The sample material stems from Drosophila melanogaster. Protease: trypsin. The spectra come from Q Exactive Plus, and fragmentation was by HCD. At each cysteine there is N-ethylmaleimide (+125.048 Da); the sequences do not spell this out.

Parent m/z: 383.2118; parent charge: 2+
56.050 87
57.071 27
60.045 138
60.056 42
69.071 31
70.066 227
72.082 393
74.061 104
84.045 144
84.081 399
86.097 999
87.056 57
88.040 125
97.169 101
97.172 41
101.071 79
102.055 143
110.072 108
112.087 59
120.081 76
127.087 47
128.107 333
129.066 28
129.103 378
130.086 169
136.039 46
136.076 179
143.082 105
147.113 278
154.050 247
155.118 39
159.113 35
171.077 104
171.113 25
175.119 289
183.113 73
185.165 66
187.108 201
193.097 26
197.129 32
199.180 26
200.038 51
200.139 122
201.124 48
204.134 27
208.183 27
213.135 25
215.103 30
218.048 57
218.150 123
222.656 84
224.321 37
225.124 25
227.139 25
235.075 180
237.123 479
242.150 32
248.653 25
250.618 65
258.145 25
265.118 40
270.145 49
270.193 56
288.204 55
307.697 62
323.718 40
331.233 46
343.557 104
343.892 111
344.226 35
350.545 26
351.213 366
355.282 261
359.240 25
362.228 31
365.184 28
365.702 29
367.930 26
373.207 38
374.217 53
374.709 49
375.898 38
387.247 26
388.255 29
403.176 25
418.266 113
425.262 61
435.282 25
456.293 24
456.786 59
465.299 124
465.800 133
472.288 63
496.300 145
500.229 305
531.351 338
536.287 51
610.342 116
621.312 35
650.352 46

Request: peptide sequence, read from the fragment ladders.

The neutral mass of the precursor (m/z 383.2118, 2+) is 764.409 Da.

Start at 19.018 (water plus a proton) and follow the y series from the C-terminus:
y1 147.113: +128.095 = K
y2 218.150: +71.037 = A
y3 331.233: +113.083 = L/I
y4 418.266: +87.033 = S
y5 531.351: +113.085 = L/I
Delta mass, final y ion to intact peptide (MH+): 234.07 = a mass that would fit M(+15.99) + S

From these steps alone: {234.07}LSLAK. Leu and Ile weigh the same, so both are written L.

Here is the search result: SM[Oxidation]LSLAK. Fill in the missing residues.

234.07 = SM[Oxidation] (calculated 234.067)
Calculated mass 764.410 Da; observed 764.409 Da.

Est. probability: 99%
Ion assignments:
a1: 60.045
imm K-NH3: 84.081
imm L/I: 86.097
y1-H2O: 129.103
y1-NH3: 130.086
y1: 147.113
b2-CH4SO: 171.077
y2-H2O: 200.139
y2-NH3: 201.124
y2: 218.150
b2: 235.075
y3: 331.233
parent-CH4SO^2: 351.213
y4: 418.266
y5: 531.351